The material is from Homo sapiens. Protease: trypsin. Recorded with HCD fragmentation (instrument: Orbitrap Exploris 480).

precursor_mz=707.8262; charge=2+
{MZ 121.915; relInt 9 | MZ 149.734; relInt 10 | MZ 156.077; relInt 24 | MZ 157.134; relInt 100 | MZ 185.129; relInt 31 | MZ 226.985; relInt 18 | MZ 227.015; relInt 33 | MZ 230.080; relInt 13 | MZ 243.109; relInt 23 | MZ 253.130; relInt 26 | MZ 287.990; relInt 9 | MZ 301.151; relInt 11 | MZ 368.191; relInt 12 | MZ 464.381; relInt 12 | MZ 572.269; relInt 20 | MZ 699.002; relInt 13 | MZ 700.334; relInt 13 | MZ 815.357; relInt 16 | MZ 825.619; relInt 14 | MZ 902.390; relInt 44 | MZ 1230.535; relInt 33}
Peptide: ALGGDVSDQSLESH, probability 99%
PTMs: none
Bond coverage: 7 of 13
Protein: G patch domain-containing protein 8 (GPATCH8, Q9UKJ3)
Location: 485-498
Taxon: Homo sapiens
Peptide ends: one end was not made by the enzyme
Order taken from the database: A1-L2, G3-V6, S10-E12
Marked peaks:
157.134: a2
902.390: y8
1230.535: y12
185.129: b2
156.077: y1
243.109: y2
572.269: y5
815.357: y7
700.334: y6
230.080: int GGD